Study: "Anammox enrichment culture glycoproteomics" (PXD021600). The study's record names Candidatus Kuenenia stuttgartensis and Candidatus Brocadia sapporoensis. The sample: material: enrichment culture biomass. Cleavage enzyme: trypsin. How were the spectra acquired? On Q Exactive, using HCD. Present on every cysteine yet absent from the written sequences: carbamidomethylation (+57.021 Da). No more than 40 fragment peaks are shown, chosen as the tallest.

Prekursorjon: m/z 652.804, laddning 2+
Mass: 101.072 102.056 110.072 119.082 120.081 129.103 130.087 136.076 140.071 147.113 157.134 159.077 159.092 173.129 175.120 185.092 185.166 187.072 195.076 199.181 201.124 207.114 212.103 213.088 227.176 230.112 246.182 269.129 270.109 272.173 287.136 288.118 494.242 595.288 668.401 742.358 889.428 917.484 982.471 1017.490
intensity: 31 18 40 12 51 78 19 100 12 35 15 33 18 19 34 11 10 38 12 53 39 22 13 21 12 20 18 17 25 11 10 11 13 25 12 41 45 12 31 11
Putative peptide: DATQFFTSTMR
Confidence: very high
Modified residues: none
Chemical formula: C56H85N15O19S
Theoretical neutral mass: 1303.5867 Da
Matched intensity: 34%
Bonds covered: 7 of 10
Species: Kuenenia stuttgartiensis
Neutral mass: 1303.593 Da
Stretches of unproven order: D1-A2, S8-M10
Identified fragments: 120.08 is F immonium; 889.43 is y7+; 742.36 is y6+; 187.07 is b2+; 175.12 is y1+; 159.08 is a2+; 101.07 is Q immonium; 595.29 is y5+; 270.11 is b3-H2O+; 494.24 is y4+; 1017.49 is y8+; 288.12 is b3+